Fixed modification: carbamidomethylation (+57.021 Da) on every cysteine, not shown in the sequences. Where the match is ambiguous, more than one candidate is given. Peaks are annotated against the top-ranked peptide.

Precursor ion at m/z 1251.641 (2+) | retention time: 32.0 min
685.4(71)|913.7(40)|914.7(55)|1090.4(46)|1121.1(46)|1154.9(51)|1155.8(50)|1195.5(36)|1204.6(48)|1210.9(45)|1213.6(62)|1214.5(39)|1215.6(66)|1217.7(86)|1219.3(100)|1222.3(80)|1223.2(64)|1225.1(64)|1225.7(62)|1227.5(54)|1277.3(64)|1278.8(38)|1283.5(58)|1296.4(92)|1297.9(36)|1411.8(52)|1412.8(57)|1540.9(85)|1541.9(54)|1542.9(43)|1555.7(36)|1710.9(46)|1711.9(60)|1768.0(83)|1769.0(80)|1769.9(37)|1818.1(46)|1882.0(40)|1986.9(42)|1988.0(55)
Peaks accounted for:
685.4 → y7
913.7 → y9
1090.4 → b11
1154.9 → y11
1412.8 → y13
1541.9 → y14
1542.9 → y14 M+1
1711.9 → y16
1769.0 → y17
1769.9 → y17 M+1
1882.0 → y18
Best hit: ASLDSM(ox)LGGLEQ(deam)ELQDLGIATVPK
ID confidence: 0.50
Other possibilities: ASLDSM(ox)LGGLEQELQDLGIATVPK via the M+1 peak [0.25]; ASLDSM(ox)LGGLEQELQ(deam)DLGIATVPK [0.15]
Source protein: Leupaxin (LPXN, O60711)

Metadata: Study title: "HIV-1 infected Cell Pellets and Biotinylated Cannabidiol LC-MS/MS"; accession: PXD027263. Derived from Homo sapiens. Conditions of this sample: strain: U1 (HIV-1 infected promonocytic cell line); material: cell lysate, PMA-differentiated monocyte-derived macrophages; treatment: biotinylated cannabidiol bait; extract: streptavidin pull-down, high salt wash (TNE300 + 0.1% NP40). The protease used was trypsin. Measured on Orbitrap Fusion (CID). The fragment scans are low resolution (about ±0.5 m/z).